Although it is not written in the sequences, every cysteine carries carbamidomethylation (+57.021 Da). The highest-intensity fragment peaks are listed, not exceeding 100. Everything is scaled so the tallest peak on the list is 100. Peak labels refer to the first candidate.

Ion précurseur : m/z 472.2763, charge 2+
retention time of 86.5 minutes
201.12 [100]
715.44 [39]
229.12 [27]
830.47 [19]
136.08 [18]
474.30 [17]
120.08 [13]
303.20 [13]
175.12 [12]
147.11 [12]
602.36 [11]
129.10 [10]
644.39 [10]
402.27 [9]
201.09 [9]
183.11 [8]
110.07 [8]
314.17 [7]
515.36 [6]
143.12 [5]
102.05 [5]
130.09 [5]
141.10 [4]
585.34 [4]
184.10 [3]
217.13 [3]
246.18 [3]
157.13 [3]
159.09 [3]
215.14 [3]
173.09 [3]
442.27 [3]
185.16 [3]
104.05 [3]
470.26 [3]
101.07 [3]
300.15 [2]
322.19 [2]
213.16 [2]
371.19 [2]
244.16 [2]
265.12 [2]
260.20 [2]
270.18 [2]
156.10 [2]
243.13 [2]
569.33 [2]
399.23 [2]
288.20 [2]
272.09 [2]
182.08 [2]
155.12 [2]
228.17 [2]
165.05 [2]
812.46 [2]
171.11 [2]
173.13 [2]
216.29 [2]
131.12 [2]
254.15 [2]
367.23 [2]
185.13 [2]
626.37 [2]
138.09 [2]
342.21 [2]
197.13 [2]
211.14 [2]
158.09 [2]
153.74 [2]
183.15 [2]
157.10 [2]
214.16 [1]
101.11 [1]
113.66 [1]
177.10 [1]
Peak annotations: 101.11 -> immonium K, 102.05 -> immonium E, 129.10 -> y1-H2O, 130.09 -> y1-NH3, 147.11 -> y1, 157.10 -> int(VG), 157.13 -> int(LA-CO), 173.09 -> int(AE-CO), 185.13 -> int(LA), 185.16 -> int(LV-CO), 201.09 -> int(AE), 201.12 -> a2, 213.16 -> int(LV), 215.14 -> int(EL-CO), 228.17 -> y2-H2O, 229.12 -> b2, 243.13 -> int(EL), 246.18 -> y2, 270.18 -> int(LVG), 300.15 -> b3, 303.20 -> y3, 314.17 -> int(LAE), 399.23 -> int(ELVG), 402.27 -> y4, 515.36 -> y5, 644.39 -> y6, 715.44 -> y7
Best match: DLAELVGVK
ID confidence: 99%
Also possible: none in contention
Molecular formula: C42H74N10O14 | Calculated mass: 942.5386 Da | Share of listed intensity explained: 59% | Cleavages seen: 7 of 8 | Precursor neutral mass: 942.538 Da | Order not shown by the fragments: D1-L2
Apparently also in the isolation window: IDLQSVLR/2 at m/z 472.28, with 175.12 -> y1, 288.20 -> y2, 470.26 -> b4, 474.30 -> y4, 602.36 -> y5, 830.47 -> y7

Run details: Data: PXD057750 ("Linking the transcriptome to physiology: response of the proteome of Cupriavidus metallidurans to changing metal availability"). The sample was taken from Cupriavidus metallidurans CH34. Experimental condition: medium: Tris-buffered mineral salt medium with sodium gluconate. The sample was digested using trypsin. Instrument = Orbitrap Exploris 480; fragmentation = HCD.